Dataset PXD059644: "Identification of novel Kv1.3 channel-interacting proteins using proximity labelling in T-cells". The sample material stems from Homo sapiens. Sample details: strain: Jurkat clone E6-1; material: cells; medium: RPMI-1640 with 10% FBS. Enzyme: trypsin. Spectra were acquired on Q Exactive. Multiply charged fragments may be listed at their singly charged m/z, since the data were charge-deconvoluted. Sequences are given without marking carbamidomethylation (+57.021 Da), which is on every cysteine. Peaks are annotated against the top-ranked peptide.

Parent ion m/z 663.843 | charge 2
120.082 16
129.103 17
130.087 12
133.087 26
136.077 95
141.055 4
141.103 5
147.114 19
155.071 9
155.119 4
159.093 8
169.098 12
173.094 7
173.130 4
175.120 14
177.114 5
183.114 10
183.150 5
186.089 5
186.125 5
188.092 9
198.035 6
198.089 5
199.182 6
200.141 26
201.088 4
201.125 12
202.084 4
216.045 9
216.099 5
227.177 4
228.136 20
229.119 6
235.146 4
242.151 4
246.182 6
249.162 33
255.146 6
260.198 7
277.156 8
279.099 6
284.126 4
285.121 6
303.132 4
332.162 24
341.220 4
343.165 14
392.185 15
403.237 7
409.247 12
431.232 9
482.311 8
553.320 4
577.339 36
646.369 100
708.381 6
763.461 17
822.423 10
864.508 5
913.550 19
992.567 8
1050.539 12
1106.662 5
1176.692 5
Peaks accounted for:
y1 +K: 147.114
y2 +V: 246.182
y3 +Y: 409.247
y5 +PA: 577.339
y6 +M: 708.381
y7 +N: 822.423
y9 +DL: 1050.539
b2 +LY: 277.156
b3 +D: 392.185
y1-H2O: 129.103
y1-NH3: 130.087
a2: 249.162
PAY internal: 332.162
DLN internal: 343.165
PAYV internal: 431.232
immonium Y: 136.077
Possible peptides:
1. LYDLNMPAYVK	0.99
Molecular formula: C62H95N13O17S | Matched intensity: 41% | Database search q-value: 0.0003 | From protein: SH2/SH3 adapter protein NCK1 (NCK1, P16333) | Taxon: Homo sapiens | Order not shown by the fragments: L1-Y2, P7-A8